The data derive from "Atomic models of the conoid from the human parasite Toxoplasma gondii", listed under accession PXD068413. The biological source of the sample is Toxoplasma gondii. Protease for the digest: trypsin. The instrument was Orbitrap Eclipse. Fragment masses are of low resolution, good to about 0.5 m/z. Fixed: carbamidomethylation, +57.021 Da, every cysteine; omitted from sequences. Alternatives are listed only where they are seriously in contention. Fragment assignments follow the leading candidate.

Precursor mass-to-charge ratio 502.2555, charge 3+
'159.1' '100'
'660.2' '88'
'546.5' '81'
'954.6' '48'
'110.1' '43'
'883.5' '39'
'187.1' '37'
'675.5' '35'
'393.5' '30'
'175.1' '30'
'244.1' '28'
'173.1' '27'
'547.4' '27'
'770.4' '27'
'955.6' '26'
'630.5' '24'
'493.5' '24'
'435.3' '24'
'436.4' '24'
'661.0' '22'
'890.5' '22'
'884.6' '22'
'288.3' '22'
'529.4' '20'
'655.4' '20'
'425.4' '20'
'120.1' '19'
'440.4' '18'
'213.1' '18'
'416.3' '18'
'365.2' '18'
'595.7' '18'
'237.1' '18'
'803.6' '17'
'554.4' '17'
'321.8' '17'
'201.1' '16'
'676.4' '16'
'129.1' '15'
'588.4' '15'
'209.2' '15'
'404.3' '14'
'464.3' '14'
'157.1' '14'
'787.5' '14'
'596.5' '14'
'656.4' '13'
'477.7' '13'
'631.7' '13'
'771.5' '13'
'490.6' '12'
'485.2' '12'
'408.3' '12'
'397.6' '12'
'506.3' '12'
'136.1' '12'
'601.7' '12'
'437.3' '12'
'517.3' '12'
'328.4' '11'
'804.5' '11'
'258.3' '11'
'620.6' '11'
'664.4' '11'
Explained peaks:
m/z 175.1: y1 +R
m/z 288.3: y2 +L
m/z 425.4: y3 +H
m/z 213.1: y3^2
m/z 554.4: y4 +E
m/z 655.4: y5 +T
m/z 328.4: y5^2
m/z 770.4: y6 +D
m/z 883.5: y7 +L
m/z 954.6: y8 +A
m/z 477.7: y8^2
m/z 546.5: y9^2 +H
m/z 660.2: y12^2 +GAV
m/z 187.1: b2 +DA
m/z 244.1: b3 +G
m/z 157.1: y1-H2O
m/z 408.3: y3-NH3
m/z 159.1: a2
m/z 110.1: immonium H
m/z 771.5: y6 iso1
m/z 884.6: y7 iso1
m/z 955.6: y8 iso1
ID: DAGAVHALDTEHLR, confident
Modifications: none | Calculated monoisotopic mass: 1503.7430 Da | Error: +1.1 ppm | Matched intensity: 50% | Backbone bonds with an ion: 11 of 13 | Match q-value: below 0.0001 | From protein: ABC transporter ATM1 (TGME49_269000, S8EXU2) | Observed mass: 1503.745 Da